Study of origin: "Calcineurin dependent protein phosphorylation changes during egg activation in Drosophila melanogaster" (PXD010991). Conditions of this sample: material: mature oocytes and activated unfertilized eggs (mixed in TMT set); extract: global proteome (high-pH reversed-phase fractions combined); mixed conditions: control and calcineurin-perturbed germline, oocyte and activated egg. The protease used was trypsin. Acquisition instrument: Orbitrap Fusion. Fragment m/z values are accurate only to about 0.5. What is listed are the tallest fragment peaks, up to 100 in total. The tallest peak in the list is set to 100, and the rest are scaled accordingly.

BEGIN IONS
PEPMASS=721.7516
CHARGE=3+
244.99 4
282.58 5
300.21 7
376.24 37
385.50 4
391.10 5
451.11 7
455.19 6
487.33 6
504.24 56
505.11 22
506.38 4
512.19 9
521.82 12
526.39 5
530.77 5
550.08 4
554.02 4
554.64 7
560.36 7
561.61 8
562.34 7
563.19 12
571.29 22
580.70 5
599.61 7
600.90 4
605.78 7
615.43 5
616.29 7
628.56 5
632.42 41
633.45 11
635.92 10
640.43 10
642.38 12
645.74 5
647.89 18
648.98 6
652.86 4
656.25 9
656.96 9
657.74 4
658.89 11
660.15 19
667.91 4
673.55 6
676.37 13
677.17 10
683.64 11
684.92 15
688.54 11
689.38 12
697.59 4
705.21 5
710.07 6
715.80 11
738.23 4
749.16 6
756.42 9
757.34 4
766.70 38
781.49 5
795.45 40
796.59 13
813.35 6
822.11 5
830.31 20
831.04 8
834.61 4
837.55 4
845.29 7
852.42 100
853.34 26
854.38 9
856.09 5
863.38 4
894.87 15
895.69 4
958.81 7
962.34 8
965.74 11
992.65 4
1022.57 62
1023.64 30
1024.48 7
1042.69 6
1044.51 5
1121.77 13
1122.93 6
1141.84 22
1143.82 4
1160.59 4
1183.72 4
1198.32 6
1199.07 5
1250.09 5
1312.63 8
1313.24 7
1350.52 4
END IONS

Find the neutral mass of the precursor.
Taking the proton mass 1.00728 off the m/z and then multiplying by 3 gives 2162.233 Da.

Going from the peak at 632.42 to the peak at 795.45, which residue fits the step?
The step is 163.03; tyrosine (Y) has residue mass 163.06 and matches it.

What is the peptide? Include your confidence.
AK[+229.1629]VNNASQVGLGYQQK[+229.1629] - 99%

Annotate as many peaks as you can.
376.24: y1 | 504.24: y2 | 632.42: y3 | 795.45: y4 | 852.42: y5 | 1022.57: y7 | 1121.77: y8 | 561.61: y8++ | 642.38: b4 | 756.42: b5 | 1042.69: b8 | 521.82: b8++ | 571.29: b9++ | 656.25: b11++ | 684.92: b12++ | 766.70: b13++ | 830.31: b14++ | 894.87: b15++ | 487.33: y2-NH3 | 676.37: b12-NH3++ or b12-H2O++ | 715.80: precursor-H2O+++ | 505.11: y2 isotope | 633.45: y3 isotope | 757.34: b5 isotope | 796.59: y4 isotope | 853.34: y5 isotope | 1023.64: y7 isotope | 1122.93: y8 isotope

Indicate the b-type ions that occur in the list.
b4, b5, b8, b9, b11, b12, b13, b14 and b15.

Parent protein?
Voltage-dependent anion-selective channel (porin, Q94920), residues 234 to 249.